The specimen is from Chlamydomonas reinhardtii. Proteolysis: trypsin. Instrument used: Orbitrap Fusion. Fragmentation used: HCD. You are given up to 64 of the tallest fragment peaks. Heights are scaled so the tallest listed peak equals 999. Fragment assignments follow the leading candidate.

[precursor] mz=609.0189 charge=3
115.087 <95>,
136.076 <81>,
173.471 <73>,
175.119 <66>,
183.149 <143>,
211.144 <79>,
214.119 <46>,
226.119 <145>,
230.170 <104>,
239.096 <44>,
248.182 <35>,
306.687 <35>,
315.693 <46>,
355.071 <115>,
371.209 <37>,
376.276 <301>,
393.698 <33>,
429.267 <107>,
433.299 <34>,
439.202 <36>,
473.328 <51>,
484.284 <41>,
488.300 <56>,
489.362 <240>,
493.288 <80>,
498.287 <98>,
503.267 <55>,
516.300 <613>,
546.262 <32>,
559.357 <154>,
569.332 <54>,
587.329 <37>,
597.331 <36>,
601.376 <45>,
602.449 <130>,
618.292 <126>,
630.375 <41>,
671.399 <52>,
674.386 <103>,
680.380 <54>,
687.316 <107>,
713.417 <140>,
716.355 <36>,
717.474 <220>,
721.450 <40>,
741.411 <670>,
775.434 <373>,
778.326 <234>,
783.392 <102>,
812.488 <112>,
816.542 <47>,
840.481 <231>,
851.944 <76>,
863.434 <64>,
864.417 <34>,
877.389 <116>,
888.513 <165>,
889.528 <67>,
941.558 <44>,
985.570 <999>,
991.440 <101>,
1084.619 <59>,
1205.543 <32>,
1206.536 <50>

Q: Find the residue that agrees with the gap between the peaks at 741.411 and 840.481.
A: The residue matching the gap of 99.070 is valine (V), residue mass 99.068.

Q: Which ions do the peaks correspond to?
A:
175.119,y1
183.149,int(PL-CO)
211.144,int(PL)
226.119,int(PQ)
230.170,tag ion
429.267,b3
484.284,y9-H2O++
488.300,a4
493.288,y9++
498.287,b4-H2O
516.300,b4
559.357,y5
674.386,y6
713.417,a6
741.411,b6
775.434,y7
812.488,a7
840.481,b7
888.513,y8
985.570,y9

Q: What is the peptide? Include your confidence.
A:
#1 (+229.16)-AGASPQVPLTDAVLTR | 0.99

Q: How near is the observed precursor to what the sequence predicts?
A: m/z calculated: 609.0175. Resulting error: +2.2 ppm.

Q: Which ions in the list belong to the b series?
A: b3, b4, b6 and b7.

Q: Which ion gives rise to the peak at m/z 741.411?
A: m/z 741.411 is labelled b6, which refers to the first 6 residues (AGASPQ), charge 1+.